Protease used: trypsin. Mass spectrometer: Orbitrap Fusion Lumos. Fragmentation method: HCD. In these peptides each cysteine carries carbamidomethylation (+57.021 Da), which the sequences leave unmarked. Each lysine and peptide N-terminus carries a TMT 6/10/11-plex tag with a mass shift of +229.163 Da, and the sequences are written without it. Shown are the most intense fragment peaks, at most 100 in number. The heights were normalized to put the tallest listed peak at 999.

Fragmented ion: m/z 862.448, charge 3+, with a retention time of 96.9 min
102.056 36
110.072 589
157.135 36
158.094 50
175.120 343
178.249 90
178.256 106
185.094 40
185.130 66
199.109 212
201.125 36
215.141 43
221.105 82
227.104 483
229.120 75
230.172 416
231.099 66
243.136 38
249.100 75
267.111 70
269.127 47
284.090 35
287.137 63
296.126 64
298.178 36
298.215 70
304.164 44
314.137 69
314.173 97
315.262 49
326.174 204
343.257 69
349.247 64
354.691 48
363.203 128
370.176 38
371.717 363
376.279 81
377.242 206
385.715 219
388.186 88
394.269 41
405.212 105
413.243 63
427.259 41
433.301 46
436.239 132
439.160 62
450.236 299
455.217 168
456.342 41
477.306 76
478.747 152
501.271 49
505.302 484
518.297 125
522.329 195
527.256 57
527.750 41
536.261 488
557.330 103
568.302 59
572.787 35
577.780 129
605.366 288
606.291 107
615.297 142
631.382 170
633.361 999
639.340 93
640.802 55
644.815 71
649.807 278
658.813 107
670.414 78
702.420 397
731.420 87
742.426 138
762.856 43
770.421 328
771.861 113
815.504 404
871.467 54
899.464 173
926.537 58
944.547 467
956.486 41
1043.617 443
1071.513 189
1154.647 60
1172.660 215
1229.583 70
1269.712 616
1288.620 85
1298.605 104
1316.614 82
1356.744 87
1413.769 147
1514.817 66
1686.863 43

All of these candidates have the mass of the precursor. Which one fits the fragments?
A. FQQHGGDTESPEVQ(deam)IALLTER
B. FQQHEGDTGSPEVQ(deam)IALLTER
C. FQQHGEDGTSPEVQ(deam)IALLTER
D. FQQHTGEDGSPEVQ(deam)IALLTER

It is B, FQQHEGDTGSPEVQ(deam)IALLTER. Matched b and y ions stand at 22 for A, 31 for B, 27 for C and 25 for D.

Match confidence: almost certain
Peak labels:
102.056,imm. E
110.072,imm. H
157.135,internal IA-CO
158.094,y1-NH3
175.120,y1
185.094,internal SP
185.130,internal IA
199.109,internal PE-CO
201.125,internal EV-CO
215.141,internal LT
227.104,internal PE
229.120,internal EV
230.172,intact tag
231.099,internal TE
243.136,internal Q(deam)I
249.100,internal HE-H2O
267.111,internal HE
287.137,y2-NH3
296.126,internal SPE-H2O
298.215,internal IAL
304.164,y2
314.137,internal SPE
314.173,internal Q(deam)IA
326.174,internal PEV
349.247,a1
377.242,b1
385.715,b4++
388.186,y3-NH3
405.212,y3
413.243,internal VQ(deam)IA
427.259,internal Q(deam)IAL
439.160,internal HEGD
450.236,b5++
455.217,internal PEVQ(deam)
477.306,a2
478.747,b6++
501.271,y4-NH3
505.302,b2
518.297,y4
527.256,b7-H2O++
527.750,b7-NH3++
536.261,b7++
568.302,internal PEVQ(deam)I
577.780,b8-H2O++
605.366,a3
606.291,b9-H2O++
615.297,b9++
631.382,y5
633.361,b3
639.340,internal PEVQ(deam)IA
649.807,b10-H2O++
658.813,b10++
702.420,y6
742.426,a4
762.856,b12-H2O++
770.421,b4
771.861,b12++
815.504,y7
871.467,a5
899.464,b5
926.537,y8-H2O
944.547,y8
956.486,b6
1043.617,y9
1071.513,b7
1154.647,y10-H2O
1172.660,y10
1229.583,b9
1269.712,y11
1288.620,a10
1298.605,b10-H2O
1316.614,b10
1356.744,y12
1413.769,y13
1514.817,y14
1686.863,y16